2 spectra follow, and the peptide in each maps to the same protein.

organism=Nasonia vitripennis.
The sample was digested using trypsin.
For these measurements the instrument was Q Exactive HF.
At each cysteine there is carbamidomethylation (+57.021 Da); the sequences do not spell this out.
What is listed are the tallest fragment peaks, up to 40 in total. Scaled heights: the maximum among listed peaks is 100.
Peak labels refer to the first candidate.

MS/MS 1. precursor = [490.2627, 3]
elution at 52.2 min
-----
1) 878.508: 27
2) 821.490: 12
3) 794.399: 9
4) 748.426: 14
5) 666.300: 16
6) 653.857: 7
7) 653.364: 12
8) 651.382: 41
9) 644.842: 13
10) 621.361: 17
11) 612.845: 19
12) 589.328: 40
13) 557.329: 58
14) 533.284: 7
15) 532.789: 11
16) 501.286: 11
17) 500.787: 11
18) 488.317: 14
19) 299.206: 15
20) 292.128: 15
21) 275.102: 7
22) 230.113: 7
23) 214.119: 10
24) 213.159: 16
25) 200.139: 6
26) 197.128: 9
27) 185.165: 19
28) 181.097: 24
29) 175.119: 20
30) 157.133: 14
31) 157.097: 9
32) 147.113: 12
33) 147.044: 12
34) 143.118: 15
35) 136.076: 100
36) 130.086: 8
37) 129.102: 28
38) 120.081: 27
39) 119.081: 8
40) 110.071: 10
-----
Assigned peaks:
ion	m/z
y1 +R	175.119
y4 +PTQ	501.286
y8 2+	532.789
y9 2+ +L	589.328
y10 2+ +Q	653.364
b2 +YQ	292.128
b8 2+	533.284
y8-CH4SO 2+	500.787
y9-CH4SO 2+	557.329
y10-CH4SO 2+	621.361
y10-NH3 2+	644.842
b2-NH3	275.102
b6-H2O	794.399
imm F	120.081
imm Y	136.076
Proposed peptide: YQLFM(ox)LRPTQR, 99%
Further peaks fit a co-eluting peptide: VGGIYTVIR/2 at m/z 489.29, with b2 157.097, b3 214.119, y5 651.382, y7 821.490, y8 878.508

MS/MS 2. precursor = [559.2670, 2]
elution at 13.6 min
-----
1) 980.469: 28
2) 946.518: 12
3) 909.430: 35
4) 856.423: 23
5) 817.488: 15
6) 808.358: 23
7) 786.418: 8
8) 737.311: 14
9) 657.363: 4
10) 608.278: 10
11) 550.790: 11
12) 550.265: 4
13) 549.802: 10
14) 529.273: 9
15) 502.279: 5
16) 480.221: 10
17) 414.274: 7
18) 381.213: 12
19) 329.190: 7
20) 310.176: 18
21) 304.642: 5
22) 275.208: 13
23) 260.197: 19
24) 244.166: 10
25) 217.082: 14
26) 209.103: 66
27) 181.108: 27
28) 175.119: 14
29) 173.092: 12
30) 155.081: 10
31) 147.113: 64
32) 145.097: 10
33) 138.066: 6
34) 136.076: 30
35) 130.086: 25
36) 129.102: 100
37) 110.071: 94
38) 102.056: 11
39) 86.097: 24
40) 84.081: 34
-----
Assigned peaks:
ion	m/z
y1 +K	147.113
y2 +Y	310.176
y3 +A	381.213
y8	909.430
y9 +A	980.469
b2 +HA	209.103
b5 +GDV	480.221
b6 +Q	608.278
b6 2+	304.642
b8 +EA	808.358
y1-H2O	129.102
y1-NH3	130.086
a2	181.108
precursor-H2O 2+	550.265
imm K-NH3	84.081
imm E	102.056
imm H	110.071
imm Y	136.076
Proposed peptide: HAGDVQEAYK, 99%

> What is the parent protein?
N-alpha-acetyltransferase 15, NatA auxiliary subunit (A0A7M7Q6R8).

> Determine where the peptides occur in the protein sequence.
YQLFMLRPTQR (139-149), HAGDVQEAYK (419-428).

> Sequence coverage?
2% coverage, from 21 of 867 residues.